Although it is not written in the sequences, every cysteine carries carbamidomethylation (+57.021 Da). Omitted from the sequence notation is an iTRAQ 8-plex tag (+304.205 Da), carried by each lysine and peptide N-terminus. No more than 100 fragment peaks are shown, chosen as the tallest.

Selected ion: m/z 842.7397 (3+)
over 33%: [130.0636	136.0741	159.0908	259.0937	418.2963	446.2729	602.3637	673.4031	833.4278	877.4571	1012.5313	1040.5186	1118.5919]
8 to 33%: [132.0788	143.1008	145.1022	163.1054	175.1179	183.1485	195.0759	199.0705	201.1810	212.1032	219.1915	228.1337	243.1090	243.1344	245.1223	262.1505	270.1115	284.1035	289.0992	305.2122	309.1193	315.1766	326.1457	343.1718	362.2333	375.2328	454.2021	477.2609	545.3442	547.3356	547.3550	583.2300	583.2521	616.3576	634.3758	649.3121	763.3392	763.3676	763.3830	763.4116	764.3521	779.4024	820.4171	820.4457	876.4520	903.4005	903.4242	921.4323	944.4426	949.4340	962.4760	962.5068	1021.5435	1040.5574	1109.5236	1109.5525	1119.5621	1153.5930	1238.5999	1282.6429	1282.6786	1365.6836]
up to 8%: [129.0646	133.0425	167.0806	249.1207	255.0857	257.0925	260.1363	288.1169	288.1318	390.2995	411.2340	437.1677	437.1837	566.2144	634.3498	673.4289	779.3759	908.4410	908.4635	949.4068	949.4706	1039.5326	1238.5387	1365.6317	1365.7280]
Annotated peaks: 175.1179: y1, 262.1505: y2, 375.2328: y3, 446.2729: y4, 545.3442: y5, 602.3637: y6, 673.4031: y7, 833.4278: y8, 962.4760: y9, 1109.5525: y10, 1238.5999: y11, 903.4242: y16^2, 245.1223: y2-NH3, 228.1337: int. AGV, 289.0992: int. CAG, 326.1457: int. NPN, 583.2521: int. PNNQE, 133.0425: C(cam) immonium, 159.0908: W immonium, 305.2122: whole tag
Peptide: ETWNPNNQEFECAGVALSR (firm, 99%)
Calculated monoisotopic mass: 2525.1912 Da
Error: +2.4 ppm
Intensity explained: 29%
Bonds covered: 12 of 18
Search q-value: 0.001
Neutral mass: 2525.197 Da
Peptide ends: one end was not made by the enzyme
Stretches of unproven order: E1-W3, N4-Q8

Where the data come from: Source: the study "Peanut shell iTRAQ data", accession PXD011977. Organism(s): Arachis hypogaea. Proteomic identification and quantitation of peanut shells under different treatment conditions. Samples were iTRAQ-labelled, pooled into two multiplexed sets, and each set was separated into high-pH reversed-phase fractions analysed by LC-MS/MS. Sample conditions: run type: fraction series; material: shell; extract: high-pH reversed-phase peptide fraction; itraq channels: mixed treatment conditions. The peptides result from digestion with trypsin. Acquisition was done on TripleTOF 5600.